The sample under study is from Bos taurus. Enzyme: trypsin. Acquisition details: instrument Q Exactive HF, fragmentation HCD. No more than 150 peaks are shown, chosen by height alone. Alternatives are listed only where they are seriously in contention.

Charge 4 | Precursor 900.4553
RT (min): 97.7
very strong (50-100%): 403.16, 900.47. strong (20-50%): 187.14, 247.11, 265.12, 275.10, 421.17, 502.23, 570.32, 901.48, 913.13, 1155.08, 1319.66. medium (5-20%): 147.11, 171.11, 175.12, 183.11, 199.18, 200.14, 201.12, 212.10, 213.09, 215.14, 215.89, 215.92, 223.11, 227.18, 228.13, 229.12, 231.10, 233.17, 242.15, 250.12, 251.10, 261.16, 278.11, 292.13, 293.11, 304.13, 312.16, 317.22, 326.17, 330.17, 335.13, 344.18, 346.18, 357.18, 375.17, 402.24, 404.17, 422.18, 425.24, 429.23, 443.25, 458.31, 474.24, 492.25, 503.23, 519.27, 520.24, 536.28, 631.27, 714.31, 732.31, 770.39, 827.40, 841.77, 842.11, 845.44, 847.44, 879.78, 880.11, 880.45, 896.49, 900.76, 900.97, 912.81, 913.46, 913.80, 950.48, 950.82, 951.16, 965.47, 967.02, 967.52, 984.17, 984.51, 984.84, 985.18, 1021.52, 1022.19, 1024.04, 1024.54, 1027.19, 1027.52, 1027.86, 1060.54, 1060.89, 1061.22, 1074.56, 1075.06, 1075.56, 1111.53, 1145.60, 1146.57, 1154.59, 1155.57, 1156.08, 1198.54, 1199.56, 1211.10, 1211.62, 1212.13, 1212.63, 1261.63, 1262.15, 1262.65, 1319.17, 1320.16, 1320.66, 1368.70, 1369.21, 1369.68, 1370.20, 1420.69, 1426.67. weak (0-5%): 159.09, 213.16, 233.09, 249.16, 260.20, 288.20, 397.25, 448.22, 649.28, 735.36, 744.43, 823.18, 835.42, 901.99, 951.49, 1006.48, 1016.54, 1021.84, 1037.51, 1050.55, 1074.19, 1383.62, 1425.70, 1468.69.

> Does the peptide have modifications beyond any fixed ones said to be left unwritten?
Yes. Present: carbamidomethylation on C12.

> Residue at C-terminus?
Lysine, K.

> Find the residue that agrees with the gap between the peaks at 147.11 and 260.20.
The gap is 113.09, which matches leucine or isoleucine (L/I), residue mass 113.08.

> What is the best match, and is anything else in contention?
EYQVETIVDTLC(+57.02)TNMLSDKEQLRDISSIGLK [99%]

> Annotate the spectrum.
y1 (147.11), y2 (260.20), y3 (317.22), y17²⁺ (967.02), y18²⁺ (1024.04), y19²⁺ (1074.56), y20²⁺ (1154.59), y21²⁺ (1211.10), y22²⁺ (1261.63), y23²⁺ (1319.17), y23³⁺ (879.78), y24²⁺ (1368.70), y24³⁺ (912.81), y25³⁺ (950.48), y26³⁺ (984.17), y27³⁺ (1027.19), b2 (293.11), b3 (421.17), b4 (520.24), b5 (649.28), y20-H2O²⁺ (1145.60), b2-H2O (275.10), b3-H2O (403.16), b4-H2O (502.23), b5-H2O (631.27), b6-H2O (732.31), a2 (265.12), a4 (492.25), int(VET-H2O) (312.16), int(ETI-H2O) (326.17), int(VET) (330.17), int(ETI) (344.18), int(QVE) (357.18), int(TLC(+57.02)) (375.17), int(TIVD) (429.23), int(VETI) (443.25), b3-H2O 13C (404.17), b3 13C (422.18), b4-H2O 13C (503.23), y23³⁺ 13C (880.11), y23³⁺ 13C2 (880.45), y25³⁺ 13C (950.82), y25³⁺ 13C2 (951.16), y25³⁺ 13C3 (951.49), y17²⁺ 13C (967.52), y26³⁺ 13C (984.51), y26³⁺ 13C2 (984.84), y26³⁺ 13C3 (985.18), y18²⁺ 13C (1024.54), y27³⁺ 13C (1027.52), y27³⁺ 13C2 (1027.86), y19²⁺ 13C (1075.06), y19²⁺ 13C2 (1075.56), y20²⁺ 13C (1155.08), y23²⁺ 13C (1319.66), y23²⁺ 13C2 (1320.16), y23²⁺ 13C3 (1320.66), y24²⁺ 13C (1369.21)

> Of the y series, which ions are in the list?
y1, y2, y3, y17, y18, y19, y20, y21, y22, y23, y24, y25, y26 and y27.